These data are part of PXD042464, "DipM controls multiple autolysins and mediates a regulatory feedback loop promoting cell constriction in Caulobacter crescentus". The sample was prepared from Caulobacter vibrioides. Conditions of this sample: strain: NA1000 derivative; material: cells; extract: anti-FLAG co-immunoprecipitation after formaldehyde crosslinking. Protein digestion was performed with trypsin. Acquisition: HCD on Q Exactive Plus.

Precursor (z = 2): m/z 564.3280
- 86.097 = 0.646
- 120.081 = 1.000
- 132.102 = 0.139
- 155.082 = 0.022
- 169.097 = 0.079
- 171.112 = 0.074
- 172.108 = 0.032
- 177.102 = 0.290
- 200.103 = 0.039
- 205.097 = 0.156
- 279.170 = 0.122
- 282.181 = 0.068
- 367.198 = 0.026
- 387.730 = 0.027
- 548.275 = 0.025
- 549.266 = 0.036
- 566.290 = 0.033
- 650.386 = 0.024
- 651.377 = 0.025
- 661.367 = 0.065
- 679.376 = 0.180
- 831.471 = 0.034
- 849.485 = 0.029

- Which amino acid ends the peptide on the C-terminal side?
  The residue is leucine or isoleucine (L/I).

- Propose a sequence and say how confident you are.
  1) QAPTPALLGFL: high

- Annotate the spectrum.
  86.097: imm L/I, 120.081: imm F, 132.102: y1, 169.097: int. AP, 171.112: int. LG, 172.108: a2, 177.102: int. GF-CO, 200.103: b2, 205.097: int. GF, 279.170: y2, 282.181: int. PAL, 367.198: int. APTP, 549.266: b6-NH3, 566.290: b6, 661.367: b7-H2O, 679.376: b7, 831.471: b9-H2O, 849.485: b9